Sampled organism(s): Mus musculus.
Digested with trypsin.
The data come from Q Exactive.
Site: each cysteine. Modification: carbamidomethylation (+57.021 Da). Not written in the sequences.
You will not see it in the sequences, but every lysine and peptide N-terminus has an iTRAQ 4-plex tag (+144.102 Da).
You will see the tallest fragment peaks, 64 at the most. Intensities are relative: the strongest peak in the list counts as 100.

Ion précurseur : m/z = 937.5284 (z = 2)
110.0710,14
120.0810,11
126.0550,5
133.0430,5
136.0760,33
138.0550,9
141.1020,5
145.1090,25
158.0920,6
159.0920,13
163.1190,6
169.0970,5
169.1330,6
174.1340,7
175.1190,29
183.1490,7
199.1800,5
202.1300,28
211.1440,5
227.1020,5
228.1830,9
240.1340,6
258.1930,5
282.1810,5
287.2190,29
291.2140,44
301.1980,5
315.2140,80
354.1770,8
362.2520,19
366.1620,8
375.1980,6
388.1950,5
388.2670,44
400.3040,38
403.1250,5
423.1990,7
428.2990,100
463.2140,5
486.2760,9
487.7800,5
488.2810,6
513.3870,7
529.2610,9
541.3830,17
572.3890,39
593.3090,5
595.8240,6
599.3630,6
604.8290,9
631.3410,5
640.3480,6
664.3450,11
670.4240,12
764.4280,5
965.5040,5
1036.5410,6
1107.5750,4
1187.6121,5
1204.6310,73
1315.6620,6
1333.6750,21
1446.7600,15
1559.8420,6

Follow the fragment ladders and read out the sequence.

A neutral mass of 1873.042 Da follows from the precursor at m/z 937.5284 with charge 2+.

Series: y; read from: C-terminus; start: water plus a proton (19.018):
y1 175.1190: +156.1012 = R
y3 375.1980: +200.0790 = a gap that could be A + E
y4 488.2810: +113.0830 = L/I
y6 764.4280: +276.1470 = a gap that could be L/I + Y
y8 965.5040: +201.0760 = a gap that could be N + S
y9 1036.5410: +71.0370 = A
y10 1107.5750: +71.0340 = A
y11 1204.6310: +97.0560 = P
y12 1333.6750: +129.0440 = E
y13 1446.7600: +113.0850 = L/I
y14 1559.8420: +113.0820 = L/I
Last y ion to MH+: 314.21 = a gap that could be A + V, or G + L/I, after taking off the terminal +144.10

With a proton (1.007) as the starting point, the b ladder from the N-terminus reads:
b1 202.1300: +201.1227 = G with the terminal +144.10
b2 315.2140: +113.0840 = L/I
b3 428.2990: +113.0850 = L/I
b4 541.3830: +113.0840 = L/I
b5 670.4240: +129.0410 = E

The steps fix GLLLEPAA[201.0760][276.1470]L[200.0790]R, where a mass stands for residues that they leave open. Each L may be isoleucine.

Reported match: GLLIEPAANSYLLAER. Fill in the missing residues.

201.0760 = NS (calculated 201.075)
276.1470 = YL (calculated 276.147)
200.0790 = AE (calculated 200.080)
Total: 1873.043 Da calculated, 1873.042 Da from the precursor.

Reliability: 99%
Fragment assignments: 136.0760 (imm(Y)); 141.1020 (internal PA-CO); 145.1090 (whole tag); 158.0920 (y1-NH3); 169.0970 (internal PA); 174.1340 (a1); 175.1190 (y1); 202.1300 (b1); 227.1020 (internal EP); 240.1340 (internal PAA); 287.2190 (a2); 315.2140 (b2); 354.1770 (internal PAAN); 375.1980 (y3); 400.3040 (a3); 428.2990 (b3); 488.2810 (y4); 513.3870 (a4); 541.3830 (b4); 670.4240 (b5); 764.4280 (y6); 965.5040 (y8); 1036.5410 (y9); 1107.5750 (y10); 1187.6121 (y11-NH3); 1204.6310 (y11); 1315.6620 (y12-H2O); 1333.6750 (y12); 1446.7600 (y13); 1559.8420 (y14)